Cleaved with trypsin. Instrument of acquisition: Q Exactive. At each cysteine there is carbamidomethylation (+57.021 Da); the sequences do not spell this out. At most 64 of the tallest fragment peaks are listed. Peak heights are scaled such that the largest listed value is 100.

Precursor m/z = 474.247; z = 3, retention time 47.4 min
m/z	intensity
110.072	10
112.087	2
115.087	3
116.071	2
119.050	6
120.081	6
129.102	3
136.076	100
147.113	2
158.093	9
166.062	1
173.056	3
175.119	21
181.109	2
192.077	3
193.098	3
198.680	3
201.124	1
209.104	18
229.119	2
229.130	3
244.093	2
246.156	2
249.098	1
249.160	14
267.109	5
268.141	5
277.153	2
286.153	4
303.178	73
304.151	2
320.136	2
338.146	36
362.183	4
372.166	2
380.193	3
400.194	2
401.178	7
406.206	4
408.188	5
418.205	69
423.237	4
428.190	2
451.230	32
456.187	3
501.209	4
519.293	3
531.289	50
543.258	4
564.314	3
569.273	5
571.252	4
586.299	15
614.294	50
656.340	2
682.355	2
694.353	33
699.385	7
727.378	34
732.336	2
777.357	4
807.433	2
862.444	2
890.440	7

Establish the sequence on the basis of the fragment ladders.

The precursor's neutral mass is 1419.719 Da, given m/z 474.247 and charge 3+.

y ladder, read from the C-terminal end, beginning with water plus a proton (19.018):
y1 175.119: +156.101 = R
y2 246.156: +71.037 = A
y3 303.178: +57.022 = G
y4 418.205: +115.027 = D
y5 531.289: +113.084 = L/I
y6 694.353: +163.064 = Y
y7 807.433: +113.080 = L/I
From the final y ion to the full peptide (MH+): 613.29 = an unassigned stretch

Take a proton (1.007) as the start and read the b series from the N-terminus:
b2 209.104: +208.097 = a gap that could be A + H
b3 338.146: +129.042 = E
b4 451.230: +113.084 = L/I
b5 614.294: +163.064 = Y
b6 727.378: +113.084 = L/I
b7 890.440: +163.062 = Y

That gives <gap 208.097>ELYLYLDGAR; these steps do not settle the rest. Each L may be isoleucine.

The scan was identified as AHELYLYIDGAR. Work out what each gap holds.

208.097 Da is AH, whose residues add up to 208.096.
Its calculated mass is 1419.715 Da, and the precursor gives 1419.719.

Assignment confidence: 0.99
Marked peaks:
110.07,H immonium
112.09,R-NH3 immonium
136.08,Y immonium
158.09,y1-NH3
173.06,int(DG)
175.12,y1
181.11,a2
201.12,int(ID-CO)
209.10,b2
229.12,int(ID)
229.13,y2-NH3
244.09,int(DGA)
246.16,y2
249.10,int(HE-H2O)
249.16,int(LY-CO)
267.11,int(HE)
277.15,int(LY)
286.15,y3-NH3
303.18,y3
320.14,b3-H2O
338.15,b3
362.18,int(HEL-H2O)
380.19,int(HEL)
400.19,y4-H2O
401.18,y4-NH3
418.21,y4
423.24,a4
451.23,b4
531.29,y5
543.26,int(HELY)
586.30,a5
614.29,b5
694.35,y6
699.39,a6
727.38,b6
807.43,y7
862.44,a7
890.44,b7